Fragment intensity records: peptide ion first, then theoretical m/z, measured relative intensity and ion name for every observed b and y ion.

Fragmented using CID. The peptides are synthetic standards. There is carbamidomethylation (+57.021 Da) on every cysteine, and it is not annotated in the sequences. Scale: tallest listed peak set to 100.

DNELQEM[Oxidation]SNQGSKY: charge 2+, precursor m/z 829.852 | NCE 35
310.18 13 y2
359.12 30 b3
397.21 9 y3
454.23 41 y4
472.20 32 b4
582.29 24 y5
594.25 3 y10++
600.26 23 b5
650.80 18 y11++
696.33 28 y6
715.32 22 y12++
729.30 24 b6
739.31 38 b13++
772.34 9 y13++
783.36 52 y7
876.34 24 b7
930.40 45 y8
963.37 14 b8
1059.44 100 y9
1077.42 14 b9
1187.50 80 y10
1205.47 45 b10
1262.50 15 b11
1300.58 31 y11
1349.53 35 b12
1429.63 2 y12

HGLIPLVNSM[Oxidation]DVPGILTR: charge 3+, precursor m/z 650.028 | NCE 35
276.17 5 y2
308.17 2 b3
328.71 24 y6++
365.73 2 b7++
378.24 2 y7++
389.25 28 y3
421.26 26 b4
422.76 4 b8++
466.27 6 b9++
502.33 2 y4
509.27 4 y9++
539.79 3 b10++
552.79 12 y10++
559.36 8 y5
597.30 22 b11++
609.81 16 y11++
631.39 10 b6
656.41 100 y6
659.35 2 y12++
695.36 4 b13++
723.87 4 b14++
730.46 24 b7
755.48 9 y7
764.41 13 y14++
780.42 60 b15++
836.96 20 b16++
844.50 16 b8
870.50 13 y8
887.48 8 b17++
931.54 3 b9
1017.54 4 y9
1104.57 2 y10
1193.60 5 b11
1218.61 1 y11
1292.67 16 b12

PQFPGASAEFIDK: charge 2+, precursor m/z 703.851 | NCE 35
226.12 17 b2
262.14 2 y2
373.19 32 b3
375.22 1 y3
517.76 2 y10++
522.29 5 y4
591.30 12 y11++
598.30 3 b6
651.33 1 y5
685.33 3 b7
722.37 2 y6
809.40 6 y7
880.44 2 y8
885.41 4 b9
937.46 5 y9
1032.48 1 b10
1034.52 100 y10
1145.56 3 b11
1181.58 47 y11
1260.59 5 b12

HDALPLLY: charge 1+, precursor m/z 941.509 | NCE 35
324.13 11 b3
437.21 35 b4
505.30 20 y4
534.27 3 b5
618.39 7 y5
647.35 21 b6
689.42 2 y6
760.44 100 b7

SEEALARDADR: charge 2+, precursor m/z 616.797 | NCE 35
175.12 11 y1
217.08 5 b2
290.15 3 y2
346.12 6 b3
352.18 2 y6++
361.18 63 y3
408.72 7 y7++
417.16 10 b4
444.24 46 y8++
476.21 13 y4
508.76 85 y9++
529.74 6 b10++
530.25 4 b5
573.28 9 y10++
601.28 12 b6
757.38 10 b7
872.41 100 b8
887.47 4 y8
943.45 3 b9
1058.47 98 b10

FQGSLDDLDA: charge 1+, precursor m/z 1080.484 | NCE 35
333.16 5 b3
420.19 2 b4
433.19 2 y4
533.27 5 b5
548.22 4 y5
648.30 25 b6
661.30 9 y6
748.34 12 y7
763.33 24 b7
805.36 23 y8
876.41 49 b8
933.42 3 y9
991.44 100 b9

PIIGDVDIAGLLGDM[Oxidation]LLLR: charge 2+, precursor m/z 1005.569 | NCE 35
288.20 2 y2
324.23 5 b3
381.25 2 b4
401.29 7 y3
496.28 10 b5
514.37 3 y4
595.34 13 b6
661.41 13 y5
710.37 20 b7
776.43 16 y6
815.45 2 y15++
823.46 26 b8
833.45 92 y7
843.96 5 y16++
894.49 39 b9
900.50 43 y17++
946.54 63 y8
951.51 11 b10
1059.62 14 y9
1064.60 22 b11
1116.64 100 y10
1177.68 44 b12
1187.68 90 y11
1234.70 17 b13
1300.77 24 y12
1349.73 17 b14
1415.79 30 y13
1496.77 2 b15
1514.86 11 y14
1609.85 4 b16
1629.89 3 y15
1686.91 11 y16
1722.93 9 b17
1799.99 6 y17
1836.02 9 b18

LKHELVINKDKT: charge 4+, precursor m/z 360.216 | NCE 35
120.07 11 y1
190.13 11 b3++
240.82 9 b6+++
242.19 16 b2
246.14 7 y4++
248.16 11 y2
254.65 18 b4++
273.16 5 y7+++
303.17 18 y5++
311.19 41 b5++
353.87 43 y9+++
360.72 7 b6++
379.25 14 b3
397.57 27 b10+++
399.56 30 y10+++
409.24 66 y7++
417.27 30 b7++
440.27 95 b11+++
442.26 100 y11+++
465.78 30 y8++
474.29 11 b8++
491.28 11 y4
508.29 16 b4
530.31 20 y9++
595.85 5 b10++
598.84 48 y10++
605.33 20 y5
621.37 7 b5
718.41 7 y6
720.44 7 b6